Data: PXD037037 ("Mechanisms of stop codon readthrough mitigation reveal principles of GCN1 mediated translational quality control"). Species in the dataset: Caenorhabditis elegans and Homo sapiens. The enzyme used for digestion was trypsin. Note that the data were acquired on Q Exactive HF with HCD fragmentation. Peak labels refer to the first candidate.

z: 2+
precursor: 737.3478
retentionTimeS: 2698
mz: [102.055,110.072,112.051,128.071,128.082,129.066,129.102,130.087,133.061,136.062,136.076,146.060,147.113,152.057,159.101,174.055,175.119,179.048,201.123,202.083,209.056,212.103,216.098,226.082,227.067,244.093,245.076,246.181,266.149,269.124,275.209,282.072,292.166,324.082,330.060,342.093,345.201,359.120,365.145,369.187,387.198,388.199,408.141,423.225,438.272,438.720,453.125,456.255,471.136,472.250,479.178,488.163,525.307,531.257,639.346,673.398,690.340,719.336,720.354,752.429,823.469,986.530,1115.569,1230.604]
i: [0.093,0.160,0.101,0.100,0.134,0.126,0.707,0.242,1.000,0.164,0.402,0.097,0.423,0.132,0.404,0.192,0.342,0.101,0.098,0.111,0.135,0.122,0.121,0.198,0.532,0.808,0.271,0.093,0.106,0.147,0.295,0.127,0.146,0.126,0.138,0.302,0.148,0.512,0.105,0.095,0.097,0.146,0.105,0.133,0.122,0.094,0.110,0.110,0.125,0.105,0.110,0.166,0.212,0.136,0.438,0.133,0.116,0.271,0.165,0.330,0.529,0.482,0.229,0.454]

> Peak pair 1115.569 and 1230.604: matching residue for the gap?
The spacing of 115.035 matches aspartate (D), whose residue mass is 115.027.

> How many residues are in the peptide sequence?
Peptide length = 12 residues.

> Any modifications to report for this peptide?
No, nothing to report.

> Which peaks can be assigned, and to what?
imm E at 102.055, y(1)-H2O at 129.102, y(1)-NH3 at 130.087, imm Y at 136.076, y(1) at 147.113, int(NS) at 202.083, a(2) at 216.098, b(2)-H2O at 226.082, b(2)-NH3 at 227.067, b(2) at 244.093, int(DE) at 245.076, y(2) at 275.209, int(YK) at 292.166, b(3)-NH3 at 342.093, b(3) at 359.120, int(NSY) at 365.145, int(DEY) at 408.141, y(3) at 438.272, b(4)-NH3 at 471.136, int(DEYA) at 479.178, b(4) at 488.163, y(4) at 525.307, y(5) at 639.346, y(6) at 752.429, y(7) at 823.469, y(8) at 986.530, y(9) at 1115.569, y(10) at 1230.604

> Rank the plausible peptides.
DQDEYAINSYKK, firm

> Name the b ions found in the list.
b2, b3 and b4.

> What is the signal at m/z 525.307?
Peak at m/z 525.307, assigned y(4): the last 4 residues (SYKK), charge 1+.